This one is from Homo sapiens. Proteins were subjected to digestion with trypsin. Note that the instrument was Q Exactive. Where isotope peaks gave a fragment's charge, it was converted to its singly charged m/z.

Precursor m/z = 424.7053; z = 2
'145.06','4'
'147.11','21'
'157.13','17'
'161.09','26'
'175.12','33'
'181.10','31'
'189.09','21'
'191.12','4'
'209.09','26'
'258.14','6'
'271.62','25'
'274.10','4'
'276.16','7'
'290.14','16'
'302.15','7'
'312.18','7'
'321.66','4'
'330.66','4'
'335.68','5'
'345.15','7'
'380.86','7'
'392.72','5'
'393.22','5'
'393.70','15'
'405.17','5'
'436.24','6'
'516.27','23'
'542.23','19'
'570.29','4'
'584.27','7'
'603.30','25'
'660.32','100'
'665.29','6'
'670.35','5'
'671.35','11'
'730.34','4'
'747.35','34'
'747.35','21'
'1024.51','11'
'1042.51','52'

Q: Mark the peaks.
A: 145.06 [int. SG], 161.09 [a2], 175.12 [y1], 189.09 [b2], 302.15 [y5^2], 312.18 [y2], 321.66 [y6-H2O^2], 330.66 [y6^2], 516.27 [y4], 603.30 [y5], 660.32 [y6], 747.35 [y7]

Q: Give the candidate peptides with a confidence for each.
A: TSGSGFHR (0.99)

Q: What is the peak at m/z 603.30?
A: The peak at m/z 603.30 is y5: the last 5 residues (SGFHR), charge 1+.